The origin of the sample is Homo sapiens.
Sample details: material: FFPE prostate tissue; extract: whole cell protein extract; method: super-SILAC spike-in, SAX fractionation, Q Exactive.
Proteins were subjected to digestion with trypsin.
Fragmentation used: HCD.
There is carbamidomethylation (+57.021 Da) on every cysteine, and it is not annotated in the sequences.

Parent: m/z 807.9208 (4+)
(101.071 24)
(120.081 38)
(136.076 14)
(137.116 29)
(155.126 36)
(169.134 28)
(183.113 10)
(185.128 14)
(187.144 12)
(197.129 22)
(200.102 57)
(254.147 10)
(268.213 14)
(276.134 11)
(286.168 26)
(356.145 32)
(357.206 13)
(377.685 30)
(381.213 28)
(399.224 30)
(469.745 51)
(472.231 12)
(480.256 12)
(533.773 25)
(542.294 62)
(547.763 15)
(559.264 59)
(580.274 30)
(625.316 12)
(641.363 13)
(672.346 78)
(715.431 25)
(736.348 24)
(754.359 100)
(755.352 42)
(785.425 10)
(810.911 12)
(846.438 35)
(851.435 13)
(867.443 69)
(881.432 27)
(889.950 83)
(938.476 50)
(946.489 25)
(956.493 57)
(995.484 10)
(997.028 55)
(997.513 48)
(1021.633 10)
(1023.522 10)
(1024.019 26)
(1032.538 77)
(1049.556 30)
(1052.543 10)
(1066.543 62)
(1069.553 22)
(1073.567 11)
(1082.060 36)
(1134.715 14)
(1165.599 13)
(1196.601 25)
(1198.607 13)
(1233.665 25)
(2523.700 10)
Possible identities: {"PVTTPEEIAQVATISANGDKEIGNIISDAM[Oxidation]K": "90%"}
Theoretical neutral mass: 3227.6231 Da
Mass error: +9.6 ppm
Backbone bonds with an ion: 11 of 30
Taxon: Homo sapiens
Precursor neutral mass: 3227.654 Da
Peak assignments:
101.071  immonium Q
169.134  a2
197.129  b2
356.145  internal-PEE
381.213  b4-H2O
399.224  b4
625.316  b6
736.348  b7-H2O
754.359  b7
810.911  y15 2+
867.443  b8
881.432  y17-NH3 2+
889.950  y17 2+
938.476  b9
946.489  y18 2+
1023.522  y20-H2O 2+
1024.019  y20-NH3 2+
1066.543  b10
1082.060  y21 2+
1165.599  b11